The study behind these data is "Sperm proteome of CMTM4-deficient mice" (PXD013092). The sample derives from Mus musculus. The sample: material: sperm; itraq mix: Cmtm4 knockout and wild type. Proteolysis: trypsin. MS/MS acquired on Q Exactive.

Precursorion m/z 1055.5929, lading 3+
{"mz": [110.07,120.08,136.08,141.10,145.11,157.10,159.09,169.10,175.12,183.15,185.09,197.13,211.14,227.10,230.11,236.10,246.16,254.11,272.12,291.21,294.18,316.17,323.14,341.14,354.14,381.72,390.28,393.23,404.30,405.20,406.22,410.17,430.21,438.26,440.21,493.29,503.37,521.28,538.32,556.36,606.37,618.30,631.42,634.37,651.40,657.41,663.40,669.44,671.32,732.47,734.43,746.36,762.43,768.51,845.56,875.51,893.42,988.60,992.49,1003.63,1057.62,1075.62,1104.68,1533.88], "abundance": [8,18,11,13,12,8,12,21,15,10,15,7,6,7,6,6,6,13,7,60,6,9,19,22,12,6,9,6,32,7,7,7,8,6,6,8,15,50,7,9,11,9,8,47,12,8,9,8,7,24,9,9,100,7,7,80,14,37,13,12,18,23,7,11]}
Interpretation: [+144.1021]-TFQLQLLSPSSSVVPAFNTGTITQVIK[+144.1021]
Probability correct: 0.99
Next best: none close
Modified residues: an iTRAQ 4-plex tag on the N-terminus and an iTRAQ 4-plex tag on K27
Theoretical neutral mass: 3163.7736 Da
Error: -5.3 ppm
Explained intensity: 70%
Bonds covered: 17 of 26
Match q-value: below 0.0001
From protein: AP-1 complex subunit gamma-1 (Ap1g1, P22892)
Order taken from the database: P9-V14, P15-N18, G20-T21
Peaks accounted for:
120.08,immonium F
141.10,internal PA-CO
145.11,tag ion
157.10,internal SP-CO
169.10,internal PA
185.09,internal SP
197.13,internal VP
230.11,internal TQ
246.16,b1+
254.11,internal SPS-H2O
272.12,internal SPS
291.21,y1+
316.17,internal PAF
393.23,b2+
404.30,y2+
430.21,internal PAFN
493.29,a3+
503.37,y3+
521.28,b3+
606.37,a4+
631.42,y4+
634.37,b4+
732.47,y5+
762.43,b5+
845.56,y6+
875.51,b6+
988.60,b7+
1003.63,y8+
1057.62,b8-H2O+
1075.62,b8+
1104.68,y9+
1533.88,y13+